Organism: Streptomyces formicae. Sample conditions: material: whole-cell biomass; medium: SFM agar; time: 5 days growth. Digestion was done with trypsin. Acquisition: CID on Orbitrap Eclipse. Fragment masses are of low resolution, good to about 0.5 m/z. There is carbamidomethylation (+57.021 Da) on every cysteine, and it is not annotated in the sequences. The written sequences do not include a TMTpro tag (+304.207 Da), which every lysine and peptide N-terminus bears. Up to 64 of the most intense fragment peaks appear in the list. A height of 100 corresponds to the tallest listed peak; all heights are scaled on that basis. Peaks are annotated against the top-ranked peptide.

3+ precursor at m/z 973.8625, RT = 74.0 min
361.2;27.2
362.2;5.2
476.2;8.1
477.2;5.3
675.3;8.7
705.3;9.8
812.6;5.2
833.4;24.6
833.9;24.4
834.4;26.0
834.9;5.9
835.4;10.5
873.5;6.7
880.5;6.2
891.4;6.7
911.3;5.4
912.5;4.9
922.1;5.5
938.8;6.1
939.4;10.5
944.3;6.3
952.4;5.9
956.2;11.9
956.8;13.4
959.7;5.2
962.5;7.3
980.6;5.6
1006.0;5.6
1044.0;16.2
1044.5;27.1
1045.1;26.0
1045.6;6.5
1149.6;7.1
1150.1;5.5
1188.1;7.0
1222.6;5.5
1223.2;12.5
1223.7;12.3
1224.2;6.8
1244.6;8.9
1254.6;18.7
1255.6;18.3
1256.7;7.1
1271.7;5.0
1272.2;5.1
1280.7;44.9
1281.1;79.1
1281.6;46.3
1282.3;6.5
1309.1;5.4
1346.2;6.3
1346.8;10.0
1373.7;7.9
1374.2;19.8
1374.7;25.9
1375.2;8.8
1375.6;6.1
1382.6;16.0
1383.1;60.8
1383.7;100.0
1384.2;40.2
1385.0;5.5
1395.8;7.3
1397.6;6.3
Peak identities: 361.2 [y(3)], 362.2 [y(3) iso1], 476.2 [y(4)], 675.3 [b(4)], 812.6 [b(5)], 833.4 [y(7)], 833.9 [y(12)++], 911.3 [b(6)], 962.5 [y(8)], 1044.5 [b(14)++], 1223.2 [b(17)++], 1254.6 [b(9)], 1255.6 [b(9) iso1], 1280.7 [b(18)++]
Best match: ELGAHVVEDATVKEPLFDGER [confident]
Monoisotopic mass: 2918.5635 Da | Explained intensity: 24% | Backbone bonds with an ion: 8 of 20 | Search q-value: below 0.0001 | From protein: FAD-binding protein (KY5_6674, A0A291QJE3) | Position in protein: 120-140 | Protein's organism: Streptomyces formicae